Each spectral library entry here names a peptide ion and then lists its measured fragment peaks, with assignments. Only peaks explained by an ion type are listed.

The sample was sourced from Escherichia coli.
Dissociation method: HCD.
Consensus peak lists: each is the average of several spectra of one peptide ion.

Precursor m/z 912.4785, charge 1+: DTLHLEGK
86.097 39 immonium L/I
110.071 999 immonium H
204.134 84 y2
333.177 43 y3
352.195 31 int. TLH
380.191 48 int. HLE
439.231 200 a4
446.259 199 y4
449.215 31 b4-H2O
467.224 760 b4
552.311 122 a5
565.312 24 y5-H2O
580.307 411 b5
583.320 305 y5
681.363 44 a6
696.396 45 y6
709.352 289 b6
766.367 35 b7
894.465 41 prec-H2O
Estimated probability: 0.99

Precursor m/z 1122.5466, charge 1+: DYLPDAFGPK
86.097 251 immonium L/I
155.082 77 int. GP
187.071 67 int. DA
213.087 81 int. PD
244.165 221 y2
251.102 86 a2
279.096 215 b2
284.124 412 int. PDA
301.186 999 y3
431.198 67 int. PDAF
448.255 270 y4
519.292 425 y5
675.301 86 b6
731.367 801 y7
1007.518 82 y9
Estimated probability: 0.99

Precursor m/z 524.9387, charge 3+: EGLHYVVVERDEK
102.055 198 a1
110.072 850 immonium H
129.102 999 y1-H2O
130.086 477 y1-NH3
136.076 328 immonium Y
143.118 220 int. GL-CO
147.113 607 y1
159.077 509 a2
171.113 161 int. GL
187.072 290 b2
258.145 807 y2-H2O
276.156 551 y2
419.203 369 b4-H2O
425.223 255 y10³⁺
437.215 121 b4
481.925 104 y12³⁺
518.935 876 prec-H2O³⁺
568.802 205 y9²⁺
582.266 292 b5-H2O
637.331 250 y10²⁺
640.325 850 b11-H2O²⁺
649.330 321 b11²⁺
676.328 314 y5
677.340 111 y5 M+1
681.334 362 b6-H2O
699.350 195 b6
704.848 185 b12-H2O²⁺
713.852 156 b12²⁺
757.386 104 y6-H2O
775.394 470 y6
780.401 227 b7-H2O
781.393 159 b7-H2O M+1
874.464 256 y7
973.530 124 y8
Estimated probability: 0.99

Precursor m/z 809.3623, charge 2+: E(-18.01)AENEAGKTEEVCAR
102.055 301 immonium E
155.082 298 a2
158.093 256 y1-NH3
175.119 490 y1
183.077 325 b2
186.124 310 int. GK
229.119 64 int. EV
246.157 75 y2
312.119 236 b3
332.139 100 y3-NH3
349.166 224 y3
360.138 64 int. TEE
398.168 85 a4
426.162 231 b4
448.233 419 y4
532.265 67 y10²⁺
537.192 61 b5-H2O
538.180 79 b5-NH3
555.205 512 b5
577.275 326 y5
706.319 305 y6
800.356 78 prec-H2O²⁺
807.367 999 y7
935.460 96 y8
992.484 819 y9
1063.519 414 y10
Estimated probability: 0.99

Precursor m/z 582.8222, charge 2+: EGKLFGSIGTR
84.046 35 immonium E-H2O
84.082 308 immonium K-NH3
86.098 234 immonium L/I
120.082 84 immonium F
159.078 105 a2
169.063 47 b2-H2O
175.121 184 y1
186.125 176 int. GK
297.159 166 b3-H2O
315.169 102 b3
316.166 38 y3-NH3
333.191 97 y3
400.259 36 a4
410.244 378 b4-H2O
428.254 230 b4
489.795 98 y9²⁺
518.309 80 y10²⁺
533.312 81 y5
557.309 53 b5-H2O
573.823 342 prec-H2O²⁺
590.331 636 y6
737.400 999 y7
850.485 571 y8
Estimated probability: 0.99